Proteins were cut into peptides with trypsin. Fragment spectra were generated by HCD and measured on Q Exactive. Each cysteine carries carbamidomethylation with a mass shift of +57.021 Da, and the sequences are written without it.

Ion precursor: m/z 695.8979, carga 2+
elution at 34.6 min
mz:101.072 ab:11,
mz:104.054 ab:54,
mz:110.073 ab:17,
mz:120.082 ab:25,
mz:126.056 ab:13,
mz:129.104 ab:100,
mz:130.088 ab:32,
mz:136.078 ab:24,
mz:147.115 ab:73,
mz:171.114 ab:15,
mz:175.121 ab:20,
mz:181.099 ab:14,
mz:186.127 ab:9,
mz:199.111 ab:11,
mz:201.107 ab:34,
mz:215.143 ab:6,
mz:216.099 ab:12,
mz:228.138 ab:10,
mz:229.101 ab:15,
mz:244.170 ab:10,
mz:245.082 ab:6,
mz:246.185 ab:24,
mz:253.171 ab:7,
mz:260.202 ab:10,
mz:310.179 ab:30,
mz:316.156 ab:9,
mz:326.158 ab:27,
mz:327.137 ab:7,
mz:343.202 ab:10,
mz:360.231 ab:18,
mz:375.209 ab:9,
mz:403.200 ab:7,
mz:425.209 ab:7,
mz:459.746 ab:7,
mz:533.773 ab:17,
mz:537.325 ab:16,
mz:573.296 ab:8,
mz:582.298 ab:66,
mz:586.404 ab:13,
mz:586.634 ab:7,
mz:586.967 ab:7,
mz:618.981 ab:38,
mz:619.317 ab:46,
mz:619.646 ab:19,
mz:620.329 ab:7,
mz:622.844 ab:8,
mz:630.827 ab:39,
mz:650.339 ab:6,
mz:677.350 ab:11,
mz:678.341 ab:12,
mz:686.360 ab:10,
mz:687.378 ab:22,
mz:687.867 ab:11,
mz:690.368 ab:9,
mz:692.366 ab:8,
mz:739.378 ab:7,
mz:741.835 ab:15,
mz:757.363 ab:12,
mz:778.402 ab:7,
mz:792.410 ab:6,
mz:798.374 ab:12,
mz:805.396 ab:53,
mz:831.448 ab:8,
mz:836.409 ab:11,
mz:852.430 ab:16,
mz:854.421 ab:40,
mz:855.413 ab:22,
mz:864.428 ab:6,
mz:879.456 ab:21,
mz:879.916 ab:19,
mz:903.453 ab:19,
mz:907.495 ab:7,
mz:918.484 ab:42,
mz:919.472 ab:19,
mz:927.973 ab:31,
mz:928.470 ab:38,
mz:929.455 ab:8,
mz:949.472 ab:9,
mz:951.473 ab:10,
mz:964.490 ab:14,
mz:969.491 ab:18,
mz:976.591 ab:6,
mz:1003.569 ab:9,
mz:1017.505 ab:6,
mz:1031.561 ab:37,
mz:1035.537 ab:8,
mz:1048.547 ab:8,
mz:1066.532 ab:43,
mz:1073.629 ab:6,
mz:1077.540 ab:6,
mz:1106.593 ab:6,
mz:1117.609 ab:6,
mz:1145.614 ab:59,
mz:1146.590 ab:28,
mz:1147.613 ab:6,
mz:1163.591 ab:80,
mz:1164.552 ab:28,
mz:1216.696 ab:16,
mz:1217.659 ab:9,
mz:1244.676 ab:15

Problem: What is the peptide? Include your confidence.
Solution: LREYQDLLNVK [secure, 99%]

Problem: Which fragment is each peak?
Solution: 101.07 = Imm-Q; 129.10 = y1-H2O; 130.09 = y1-NH3; 136.08 = Imm-Y; 147.12 = y1; 246.19 = y2; 253.17 = b2-NH3; 343.20 = y3-NH3; 360.23 = y3; 403.20 = b6^2; 459.75 = b7^2; 586.40 = y5; 622.84 = b10^2; 687.38 = precursor-NH3^2; 690.37 = b5; 805.40 = b6; 918.48 = b7; 1003.57 = a8; 1031.56 = b8; 1117.61 = a9; 1145.61 = b9; 1244.68 = b10

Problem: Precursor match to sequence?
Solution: Error in ppm: +14.1 (calculated m/z 695.8881).

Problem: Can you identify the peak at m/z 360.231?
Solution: m/z 360.231 corresponds to y3, i.e. the last 3 residues (NVK), charge 1+.

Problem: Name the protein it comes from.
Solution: Alpha-internexin (INA, Q16352), residues 376 to 386; the same sequence is also encoded elsewhere (other genes: 4).